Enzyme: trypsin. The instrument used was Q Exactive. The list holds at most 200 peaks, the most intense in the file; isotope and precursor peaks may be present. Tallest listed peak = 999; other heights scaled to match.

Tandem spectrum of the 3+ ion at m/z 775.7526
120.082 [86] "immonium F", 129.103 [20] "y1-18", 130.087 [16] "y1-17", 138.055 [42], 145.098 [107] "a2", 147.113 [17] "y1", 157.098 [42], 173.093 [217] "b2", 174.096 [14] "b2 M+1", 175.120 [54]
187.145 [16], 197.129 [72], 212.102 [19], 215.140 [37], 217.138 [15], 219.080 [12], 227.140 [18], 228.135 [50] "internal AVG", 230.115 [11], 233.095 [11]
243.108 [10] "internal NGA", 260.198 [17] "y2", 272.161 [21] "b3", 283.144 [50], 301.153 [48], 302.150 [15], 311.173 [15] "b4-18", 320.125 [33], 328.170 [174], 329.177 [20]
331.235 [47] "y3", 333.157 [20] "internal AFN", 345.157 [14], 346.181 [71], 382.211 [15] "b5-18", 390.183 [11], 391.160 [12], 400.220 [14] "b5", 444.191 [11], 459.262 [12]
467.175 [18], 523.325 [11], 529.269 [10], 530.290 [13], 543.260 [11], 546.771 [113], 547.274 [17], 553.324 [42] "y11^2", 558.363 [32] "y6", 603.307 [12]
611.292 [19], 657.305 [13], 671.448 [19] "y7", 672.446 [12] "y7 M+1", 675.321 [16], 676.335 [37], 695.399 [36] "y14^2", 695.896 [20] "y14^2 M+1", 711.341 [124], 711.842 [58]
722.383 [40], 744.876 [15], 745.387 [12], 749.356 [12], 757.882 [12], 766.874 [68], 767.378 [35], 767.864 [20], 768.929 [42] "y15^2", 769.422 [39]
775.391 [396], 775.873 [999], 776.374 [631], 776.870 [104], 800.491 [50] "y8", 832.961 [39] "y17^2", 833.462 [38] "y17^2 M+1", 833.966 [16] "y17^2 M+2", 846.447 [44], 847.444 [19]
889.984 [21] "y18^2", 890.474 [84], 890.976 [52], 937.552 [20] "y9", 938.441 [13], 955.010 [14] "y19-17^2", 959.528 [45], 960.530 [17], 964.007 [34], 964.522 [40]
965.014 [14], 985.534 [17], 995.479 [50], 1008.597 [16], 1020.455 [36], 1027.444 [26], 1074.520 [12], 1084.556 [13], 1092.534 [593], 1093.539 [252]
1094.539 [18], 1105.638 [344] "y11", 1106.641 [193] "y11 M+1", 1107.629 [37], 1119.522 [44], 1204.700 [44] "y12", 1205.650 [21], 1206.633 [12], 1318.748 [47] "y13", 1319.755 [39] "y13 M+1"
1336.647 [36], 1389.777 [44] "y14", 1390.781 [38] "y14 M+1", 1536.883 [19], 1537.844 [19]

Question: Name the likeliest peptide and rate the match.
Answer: TAVGAFNGAFANVPAHELGAVAIK - 99%